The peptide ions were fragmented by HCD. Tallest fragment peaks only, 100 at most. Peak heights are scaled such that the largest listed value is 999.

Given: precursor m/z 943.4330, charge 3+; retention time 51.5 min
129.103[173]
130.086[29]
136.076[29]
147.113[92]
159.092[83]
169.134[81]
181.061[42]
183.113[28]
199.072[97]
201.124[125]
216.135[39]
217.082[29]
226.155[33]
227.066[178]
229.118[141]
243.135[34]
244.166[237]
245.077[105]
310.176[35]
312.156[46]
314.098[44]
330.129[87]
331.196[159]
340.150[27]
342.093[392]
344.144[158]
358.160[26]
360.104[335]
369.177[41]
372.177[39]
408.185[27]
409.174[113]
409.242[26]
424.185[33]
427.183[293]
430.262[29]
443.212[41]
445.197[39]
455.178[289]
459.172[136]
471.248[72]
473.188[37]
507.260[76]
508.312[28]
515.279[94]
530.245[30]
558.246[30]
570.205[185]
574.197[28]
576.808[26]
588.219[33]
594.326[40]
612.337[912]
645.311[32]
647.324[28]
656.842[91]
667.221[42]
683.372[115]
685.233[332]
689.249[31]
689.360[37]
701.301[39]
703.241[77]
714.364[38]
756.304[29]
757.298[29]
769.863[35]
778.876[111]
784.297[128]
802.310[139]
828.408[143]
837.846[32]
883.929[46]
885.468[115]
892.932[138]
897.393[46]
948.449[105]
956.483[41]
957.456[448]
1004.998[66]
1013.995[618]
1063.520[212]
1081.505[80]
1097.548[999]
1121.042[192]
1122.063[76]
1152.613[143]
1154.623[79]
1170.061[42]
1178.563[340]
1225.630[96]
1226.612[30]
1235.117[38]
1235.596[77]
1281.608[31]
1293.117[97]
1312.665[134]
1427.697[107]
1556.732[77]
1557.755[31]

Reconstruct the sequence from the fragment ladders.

The precursor ion at m/z 943.4330 carries charge 3+, so its neutral mass is 2827.277 Da.

Beginning at water plus a proton (19.018), read the y ions from the C-terminus:
y1 147.113: +128.095 = K
y2 244.166: +97.053 = P
y3 331.196: +87.030 = S
y5 515.279: +184.083 = possibly P + S (order not shown)
y6 612.337: +97.058 = P
y7 683.372: +71.035 = A
y9 885.468: +202.096 = possibly A + M, or T + T (order not shown)
y11 1097.548: +212.080 = possibly D + P (order not shown)
y12 1225.630: +128.082 = K
y13 1312.665: +87.035 = S
y14 1427.697: +115.032 = D
y15 1556.732: +129.035 = E
Intact peptide (MH+) less the final y ion: 1271.55 = unidentified residues

b series | from N-terminus | start H+ (1.007):
b2 245.077: +244.070 = possibly D + E, or M(+15.99) + P (order not shown)
b3 360.104: +115.027 = D
b4 473.188: +113.084 = L/I
b5 588.219: +115.031 = D
b6 703.241: +115.022 = D
b7 802.310: +99.069 = V

Across the two ladders, b 802.310 to the complement of y 1556.732: 470.25 = unidentified residues

From these steps alone: [244.070 Da]DLDDV[470.25 Da]EDSK[212.080 Da][202.096 Da]AP[184.083 Da]SPK. L is written for L/I.

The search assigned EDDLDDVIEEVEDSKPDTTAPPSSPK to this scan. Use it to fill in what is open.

Gap 244.070 -> ED (244.070)
Gap 470.25 -> IEEV (470.238)
Gap 212.080 -> PD (212.080)
Gap 202.096 -> TT (202.095)
Gap 184.083 -> PS (184.085)
Total: 2827.277 Da calculated, 2827.277 Da from the precursor.

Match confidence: near certain
Annotation: y1-H2O at 129.103, y1-NH3 at 130.086, y1 at 147.113, int(DL-CO) at 201.124, int(SK) at 216.135, a2 at 217.082, y2-H2O at 226.155, b2-H2O at 227.066, int(DL) at 229.118, int(IE) at 243.135, y2 at 244.166, b2 at 245.077, int(DDV) at 330.129, y3 at 331.196, int(EEV-H2O) at 340.150, b3-H2O at 342.093, int(DDL) at 344.144, int(EEV) at 358.160, b3 at 360.104, int(PPSS) at 369.177, int(IEE) at 372.177, int(LDDV) at 443.212, b4-H2O at 455.178, int(DDLD) at 459.172, int(VIEE) at 471.248, b4 at 473.188, y5 at 515.279, b5-H2O at 570.205, b5 at 588.219, y6-H2O at 594.326, y6 at 612.337, y13^2+ at 656.842, y7 at 683.372, b6-H2O at 685.233, b6 at 703.241, y14^2+ at 714.364, y15-H2O^2+ at 769.863, y15^2+ at 778.876, b7-H2O at 784.297, b7 at 802.310, y16^2+ at 828.408, y17-H2O^2+ at 883.929, y9 at 885.468, y17^2+ at 892.932, b8-H2O at 897.393, y18-H2O^2+ at 948.449, y18^2+ at 957.456, y19-H2O^2+ at 1004.998, y19^2+ at 1013.995, y20^2+ at 1063.520, y11 at 1097.548, y21^2+ at 1121.042, y22-NH3^2+ at 1170.061, y22^2+ at 1178.563, y12 at 1225.630, y23^2+ at 1235.117, y13 at 1312.665, y14 at 1427.697, y15 at 1556.732